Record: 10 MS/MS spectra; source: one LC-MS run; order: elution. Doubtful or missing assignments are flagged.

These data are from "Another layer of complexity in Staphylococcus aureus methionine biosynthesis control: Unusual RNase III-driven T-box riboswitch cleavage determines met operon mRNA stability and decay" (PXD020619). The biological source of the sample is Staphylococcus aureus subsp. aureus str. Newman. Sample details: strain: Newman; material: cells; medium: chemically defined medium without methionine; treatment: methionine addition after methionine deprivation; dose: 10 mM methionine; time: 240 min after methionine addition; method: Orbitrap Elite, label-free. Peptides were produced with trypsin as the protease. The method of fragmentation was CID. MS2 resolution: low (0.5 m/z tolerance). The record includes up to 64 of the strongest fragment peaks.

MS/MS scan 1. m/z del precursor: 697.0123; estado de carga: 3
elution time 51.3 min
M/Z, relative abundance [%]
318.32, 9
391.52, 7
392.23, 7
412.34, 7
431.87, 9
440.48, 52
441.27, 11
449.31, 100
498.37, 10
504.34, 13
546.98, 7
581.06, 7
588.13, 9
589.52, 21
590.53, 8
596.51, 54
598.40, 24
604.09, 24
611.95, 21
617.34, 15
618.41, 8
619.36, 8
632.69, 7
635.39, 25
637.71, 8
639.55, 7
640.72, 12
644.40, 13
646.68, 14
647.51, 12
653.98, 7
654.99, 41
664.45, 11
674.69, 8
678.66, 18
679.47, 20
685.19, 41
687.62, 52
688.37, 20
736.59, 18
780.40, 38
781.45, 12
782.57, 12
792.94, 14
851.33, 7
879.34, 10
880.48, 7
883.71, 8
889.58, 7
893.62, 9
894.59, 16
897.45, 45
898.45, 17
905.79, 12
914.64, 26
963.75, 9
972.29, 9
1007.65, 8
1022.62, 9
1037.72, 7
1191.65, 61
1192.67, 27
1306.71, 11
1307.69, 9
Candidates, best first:
  QRVNHFDPSNIYINENK picked at isotope +1 | very strong
Explained intensity: 53%
Protein's organism: Staphylococcus aureus
Residues the ladder does not order: Q1-N4, P8-S9, N14-E15, N16-K17
What each peak is:
ion	m/z
b7++	449.31
y10	1191.65
y10++	596.51
b7	897.45
b11++	654.99
y6	780.40
y10 isotope	1192.67
b15++	914.64
b5	635.39
b10++	598.40
b10-H2O++	589.52
b12++	736.59
b7 isotope	898.45
y5	617.34
b13++	792.94
y4 or y8++	504.34
y6 isotope	781.45
y11	1306.71
b7-H2O	879.34
b4	498.37
y11 isotope	1307.69
y7 or y15-H2O++	893.62
b5++	318.32
y8	1007.65

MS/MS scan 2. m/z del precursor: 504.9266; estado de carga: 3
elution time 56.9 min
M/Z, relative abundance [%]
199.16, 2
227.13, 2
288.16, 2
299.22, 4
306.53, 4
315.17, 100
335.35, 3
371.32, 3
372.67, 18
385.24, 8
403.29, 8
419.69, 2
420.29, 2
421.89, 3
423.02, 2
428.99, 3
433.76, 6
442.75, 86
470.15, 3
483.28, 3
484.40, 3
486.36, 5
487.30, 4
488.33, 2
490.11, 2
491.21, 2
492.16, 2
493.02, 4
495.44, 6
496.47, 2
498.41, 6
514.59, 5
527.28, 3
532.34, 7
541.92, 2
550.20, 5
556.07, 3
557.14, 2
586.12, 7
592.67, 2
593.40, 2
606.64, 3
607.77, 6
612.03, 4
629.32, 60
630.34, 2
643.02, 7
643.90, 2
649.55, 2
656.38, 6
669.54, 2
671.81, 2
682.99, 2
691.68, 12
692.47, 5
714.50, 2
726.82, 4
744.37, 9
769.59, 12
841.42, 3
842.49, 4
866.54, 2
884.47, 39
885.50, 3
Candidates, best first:
  (+57.02)-IKVEELDPENNR | moderate
  IK(+57.02)VEELDPENNR | very weak
Protein's organism: Staphylococcus aureus
What each peak is for the leading candidate:
ion	m/z
y5++	315.17
b7++	442.75
y5	629.32
b7	884.47
y6++	372.67
b6	769.59
y6	744.37
y3	403.29
b6++ or y3-H2O	385.24
y4	532.34
b5	656.38
b2	299.22
b7 isotope	885.50
b4	527.28
b7-H2O	866.54
y5 isotope	630.34

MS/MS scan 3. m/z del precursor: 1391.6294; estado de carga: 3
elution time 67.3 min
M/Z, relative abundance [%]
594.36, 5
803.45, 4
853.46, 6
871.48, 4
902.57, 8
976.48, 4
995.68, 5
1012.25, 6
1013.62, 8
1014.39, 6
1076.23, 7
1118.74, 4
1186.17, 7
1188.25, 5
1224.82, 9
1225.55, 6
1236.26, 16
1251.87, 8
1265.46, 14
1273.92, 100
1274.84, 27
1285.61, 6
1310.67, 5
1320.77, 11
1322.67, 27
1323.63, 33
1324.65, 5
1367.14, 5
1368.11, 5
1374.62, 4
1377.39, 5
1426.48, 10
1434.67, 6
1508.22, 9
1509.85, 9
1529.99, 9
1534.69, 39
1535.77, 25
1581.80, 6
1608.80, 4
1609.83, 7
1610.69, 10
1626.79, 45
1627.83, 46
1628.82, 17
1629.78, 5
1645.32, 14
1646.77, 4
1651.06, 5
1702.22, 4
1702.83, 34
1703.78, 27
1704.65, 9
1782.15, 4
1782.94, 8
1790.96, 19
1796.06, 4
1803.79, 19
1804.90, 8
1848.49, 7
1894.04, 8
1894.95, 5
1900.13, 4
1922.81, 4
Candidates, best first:
  FKTTDYEKQEQEVPGLQ(+0.98)SEMTPAPDC(+57.02)GETSYQGHQR | moderate
  FKTTDYEKQEQEVPGLQSEMTPAPDC(+57.02)GETSYQGHQR picked at isotope +1 | very weak
What each peak is for the leading candidate:
ion	m/z
y23++	1273.92
b13 isotope	1627.83
b13	1626.79
y13	1534.69
y15	1702.83
y24++	1323.63
y11	1322.67
y15 isotope	1703.78
y13 isotope	1535.77
y16	1803.79
y31++	1790.96
b21++	1236.26
b25++	1426.48
b12-H2O	1509.85
y16++	902.57
y16 isotope	1804.90
b8	1013.62
b16	1894.04
y19++	1076.23
y32++	1848.49
b13-NH3	1609.83
y22++	1225.55
b16 isotope	1894.95
y14++	803.45
b13-H2O	1608.80
y8	976.48

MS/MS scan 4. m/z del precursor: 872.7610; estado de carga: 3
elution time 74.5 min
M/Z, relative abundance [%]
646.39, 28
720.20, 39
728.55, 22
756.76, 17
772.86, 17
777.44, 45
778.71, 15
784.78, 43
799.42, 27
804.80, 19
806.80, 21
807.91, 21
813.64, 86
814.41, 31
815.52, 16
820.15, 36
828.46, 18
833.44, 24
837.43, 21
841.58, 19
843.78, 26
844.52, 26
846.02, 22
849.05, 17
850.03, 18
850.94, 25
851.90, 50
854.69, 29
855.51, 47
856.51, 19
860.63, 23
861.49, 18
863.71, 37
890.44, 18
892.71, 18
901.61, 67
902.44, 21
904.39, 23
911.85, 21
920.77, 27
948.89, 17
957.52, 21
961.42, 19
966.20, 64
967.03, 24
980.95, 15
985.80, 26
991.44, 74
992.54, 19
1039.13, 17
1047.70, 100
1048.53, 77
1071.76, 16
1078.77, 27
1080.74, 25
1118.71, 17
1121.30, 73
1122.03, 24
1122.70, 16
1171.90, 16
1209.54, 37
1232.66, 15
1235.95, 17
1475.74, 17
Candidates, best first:
  AQEQAQAIEKDENISALMNAE(+57.02)QK | weak
  AQEQAQAIEKDENISALM(+57.02)NAEQK | very weak
  AQEQAQAIEKDENISALMNAEQK(+57.02) | very weak
What each peak is for the leading candidate:
ion	m/z
y6	777.44
b14++	784.78
y21++	1209.54
y5	646.39
b20++	1078.77
b17++	920.77
y19++	1080.74
b13++	728.55
y21+++	806.80
y8	961.42
b15++	828.46
y7	890.44
b22++	1235.95
b21++	1171.90
y17++	980.95

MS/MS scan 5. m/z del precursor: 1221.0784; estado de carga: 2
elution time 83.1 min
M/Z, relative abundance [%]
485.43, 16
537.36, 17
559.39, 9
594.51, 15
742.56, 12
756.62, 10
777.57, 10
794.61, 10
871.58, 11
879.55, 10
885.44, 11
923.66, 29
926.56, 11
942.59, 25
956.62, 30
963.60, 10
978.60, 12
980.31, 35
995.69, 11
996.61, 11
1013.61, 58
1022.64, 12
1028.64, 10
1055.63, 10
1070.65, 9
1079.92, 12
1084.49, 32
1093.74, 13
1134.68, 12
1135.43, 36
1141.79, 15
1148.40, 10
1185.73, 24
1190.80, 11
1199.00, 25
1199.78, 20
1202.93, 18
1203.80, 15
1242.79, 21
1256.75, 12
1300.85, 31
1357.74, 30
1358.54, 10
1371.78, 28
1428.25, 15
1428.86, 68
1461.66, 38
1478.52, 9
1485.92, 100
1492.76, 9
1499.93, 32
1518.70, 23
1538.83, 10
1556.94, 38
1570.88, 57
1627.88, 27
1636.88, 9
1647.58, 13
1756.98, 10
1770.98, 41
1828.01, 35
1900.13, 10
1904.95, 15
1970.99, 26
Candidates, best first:
  GDKIAEAEAAGADYVGEAE(+57.02)YVQK | weak
What each peak is:
ion	m/z
y13	1485.92
y12	1428.86
b11	1013.61
b15	1461.66
y14	1556.94
y21++	1135.43
y8	980.31
y17	1828.01
b12 or b21++	1084.49
y11	1357.74
b10	956.62
y7	923.66
y15	1627.88
b16	1518.70
y10	1242.79
y4	537.36
b5	485.43
b19	1904.95
y9	1079.92
b11-H2O	995.69
b9	885.44
y8-NH3	963.60
y11 isotope	1358.54
y6	794.61
b22++	1148.40
y16	1756.98
y6-NH3	777.57
y14-H2O	1538.83

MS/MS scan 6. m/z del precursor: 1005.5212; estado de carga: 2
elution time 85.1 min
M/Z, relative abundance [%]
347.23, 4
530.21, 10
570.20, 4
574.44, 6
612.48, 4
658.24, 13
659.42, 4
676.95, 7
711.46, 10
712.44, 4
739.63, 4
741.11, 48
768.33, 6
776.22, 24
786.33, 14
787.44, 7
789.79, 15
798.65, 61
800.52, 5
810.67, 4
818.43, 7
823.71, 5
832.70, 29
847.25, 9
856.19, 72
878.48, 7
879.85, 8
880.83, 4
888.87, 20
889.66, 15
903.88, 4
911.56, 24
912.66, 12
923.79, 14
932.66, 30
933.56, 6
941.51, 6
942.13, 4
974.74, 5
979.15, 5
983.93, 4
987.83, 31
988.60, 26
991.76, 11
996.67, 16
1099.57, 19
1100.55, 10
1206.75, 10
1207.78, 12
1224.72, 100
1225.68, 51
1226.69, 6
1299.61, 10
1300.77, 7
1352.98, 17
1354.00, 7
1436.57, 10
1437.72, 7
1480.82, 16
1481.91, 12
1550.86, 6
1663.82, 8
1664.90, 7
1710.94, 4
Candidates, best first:
  WLN(+0.98)DGAKPTDTVHNILSK | very strong
Explained intensity: 71%
Protein's organism: Staphylococcus aureus
Residues the ladder does not order: W1-L2, G5-A6, P8-D10, L16-S17
What each peak is:
ion	m/z
y11	1224.72
y16++	856.19
y15++	798.65
y11 isotope	1225.68
y14++	741.11
b17++	932.66
b15++	832.70
y8	911.56
b10	1099.57
y12	1352.98
parent-H2O++	996.67
y14	1480.82
b7	786.33
b6	658.24
y14 isotope	1481.91
b13	1436.57
b10 isotope	1100.55
y6	711.46
b4	530.21
b12	1299.61
y11-H2O	1206.75
b15	1663.82
b7 isotope	787.44
y12 isotope	1354.00
b13 isotope	1437.72
b12 isotope	1300.77
y12++	676.95
b15 isotope	1664.90
y5	574.44
b7-H2O	768.33
b14	1550.86
b5-NH3	570.20
y7	810.67
b6 isotope	659.42
y16	1710.94
y3	347.23

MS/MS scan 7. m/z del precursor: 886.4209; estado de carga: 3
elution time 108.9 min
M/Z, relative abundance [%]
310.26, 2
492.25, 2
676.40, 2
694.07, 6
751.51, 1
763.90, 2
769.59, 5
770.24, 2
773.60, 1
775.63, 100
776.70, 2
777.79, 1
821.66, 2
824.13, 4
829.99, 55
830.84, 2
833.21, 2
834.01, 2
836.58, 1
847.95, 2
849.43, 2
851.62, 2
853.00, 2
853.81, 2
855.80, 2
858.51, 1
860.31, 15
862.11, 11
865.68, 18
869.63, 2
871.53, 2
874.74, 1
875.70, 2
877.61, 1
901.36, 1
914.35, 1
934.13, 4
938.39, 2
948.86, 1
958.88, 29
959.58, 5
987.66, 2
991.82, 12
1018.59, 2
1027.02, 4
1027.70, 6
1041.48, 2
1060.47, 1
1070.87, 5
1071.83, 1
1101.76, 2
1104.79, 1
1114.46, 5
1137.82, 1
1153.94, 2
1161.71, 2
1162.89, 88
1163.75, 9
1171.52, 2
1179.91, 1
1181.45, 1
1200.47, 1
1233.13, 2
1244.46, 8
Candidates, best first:
  GIYPSSANYTTDLHSLGQ(+0.98)YVQEGR | weak
  GIYPSSANYTTDLHSLGQYVQ(+0.98)EGR | very weak
  GIYPSSAN(+0.98)YTTDLHSLGQYVQEGR | very weak
Protein's organism: Staphylococcus aureus
What each peak is for the leading candidate:
ion	m/z
y21+++	775.63
y21++	1162.89
y22+++	829.99
y17++	991.82
y22++	1244.46
y19++	1070.87
y20++	1114.46
y15++	853.00

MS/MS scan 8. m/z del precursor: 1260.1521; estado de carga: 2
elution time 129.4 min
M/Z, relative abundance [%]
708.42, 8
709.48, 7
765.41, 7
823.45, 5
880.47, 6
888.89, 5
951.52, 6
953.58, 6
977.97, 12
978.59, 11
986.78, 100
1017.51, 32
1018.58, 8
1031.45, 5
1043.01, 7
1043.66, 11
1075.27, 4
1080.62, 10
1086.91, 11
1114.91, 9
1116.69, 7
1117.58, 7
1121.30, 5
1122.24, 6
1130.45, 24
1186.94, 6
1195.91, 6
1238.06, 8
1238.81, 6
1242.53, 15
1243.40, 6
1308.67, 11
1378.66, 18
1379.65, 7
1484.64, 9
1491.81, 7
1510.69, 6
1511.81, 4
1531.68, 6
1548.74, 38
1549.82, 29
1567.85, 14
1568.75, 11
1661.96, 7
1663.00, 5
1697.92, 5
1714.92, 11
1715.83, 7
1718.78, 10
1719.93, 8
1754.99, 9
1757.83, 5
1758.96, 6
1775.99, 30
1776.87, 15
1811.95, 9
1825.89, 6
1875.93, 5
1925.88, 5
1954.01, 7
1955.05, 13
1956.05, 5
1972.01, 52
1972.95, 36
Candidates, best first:
  FLSSLPVGGIGLDFVH(+57.02)DNGYNLK | weak
  FLSSLPVGGIGLDFVHD(+57.02)NGYNLK | very weak
  FLSSLPVGGLGLDFVHD(+57.02)NGYNLK | very weak
What each peak is for the leading candidate:
ion	m/z
y18++	986.78
y18	1972.01
y13	1548.74
y18 isotope	1972.95
y8	1017.51
y16	1775.99
y13 isotope	1549.82
y21++ or b21++	1130.45
y11	1378.66
y16 isotope	1776.87
a19 or y18-NH3	1955.05
y20++	1086.91
y15	1718.78
b17	1811.95
y6	708.42
y8 isotope	1018.58
y15 isotope	1719.93
y11 isotope	1379.65
y14	1661.96
y18-H2O	1954.01
y19++	1043.01
y12	1491.81
y9	1116.69
y16-NH3	1758.96
y13-NH3	1531.68
b13-H2O	1238.81
b10-H2O	953.58
b18	1925.88
y16-H2O	1757.83
y14 isotope	1663.00
y7	823.45

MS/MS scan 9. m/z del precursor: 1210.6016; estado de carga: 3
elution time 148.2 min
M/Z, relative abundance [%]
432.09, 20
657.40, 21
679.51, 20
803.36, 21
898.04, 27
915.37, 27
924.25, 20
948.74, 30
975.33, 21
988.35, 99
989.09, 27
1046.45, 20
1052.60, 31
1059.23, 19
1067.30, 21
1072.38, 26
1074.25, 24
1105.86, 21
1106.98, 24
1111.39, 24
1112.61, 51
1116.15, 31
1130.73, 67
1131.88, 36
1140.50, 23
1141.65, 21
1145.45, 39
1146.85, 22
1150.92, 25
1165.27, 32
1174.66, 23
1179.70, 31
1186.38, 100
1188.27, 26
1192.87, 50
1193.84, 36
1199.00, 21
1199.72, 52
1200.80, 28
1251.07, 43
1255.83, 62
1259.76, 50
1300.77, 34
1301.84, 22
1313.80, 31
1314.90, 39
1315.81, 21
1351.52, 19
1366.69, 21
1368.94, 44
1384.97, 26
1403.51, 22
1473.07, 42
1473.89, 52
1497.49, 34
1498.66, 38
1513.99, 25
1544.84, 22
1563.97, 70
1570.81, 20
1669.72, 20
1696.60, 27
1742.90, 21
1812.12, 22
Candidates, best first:
  IKETEESLTVEPDSFISNIIESGN(+0.98)GFIGQSFIK | moderate
What each peak is:
ion	m/z
y22++	1186.38
b10	1130.73
y12	1255.83
b10-H2O	1112.61
b11	1259.76
y23++	1251.07
b10 isotope	1131.88
y13	1384.97
b21++	1188.27
y17	1812.12
y13-H2O	1366.69
b19++	1067.30
y6	679.51

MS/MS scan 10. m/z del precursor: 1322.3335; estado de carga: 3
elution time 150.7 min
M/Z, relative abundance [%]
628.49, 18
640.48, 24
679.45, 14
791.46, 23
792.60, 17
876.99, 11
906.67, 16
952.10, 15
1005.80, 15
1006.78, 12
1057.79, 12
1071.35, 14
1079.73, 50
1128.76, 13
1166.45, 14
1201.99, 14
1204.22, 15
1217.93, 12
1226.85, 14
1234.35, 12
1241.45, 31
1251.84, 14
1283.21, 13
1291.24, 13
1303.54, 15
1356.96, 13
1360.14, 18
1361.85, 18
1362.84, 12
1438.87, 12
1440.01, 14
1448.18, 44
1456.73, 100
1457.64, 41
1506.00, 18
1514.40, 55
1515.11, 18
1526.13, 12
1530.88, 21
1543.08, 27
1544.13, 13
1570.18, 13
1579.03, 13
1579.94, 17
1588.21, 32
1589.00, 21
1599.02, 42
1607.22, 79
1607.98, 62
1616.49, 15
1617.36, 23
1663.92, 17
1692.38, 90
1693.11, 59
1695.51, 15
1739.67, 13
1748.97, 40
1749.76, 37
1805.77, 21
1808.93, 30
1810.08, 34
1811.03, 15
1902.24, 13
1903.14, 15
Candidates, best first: no reliable match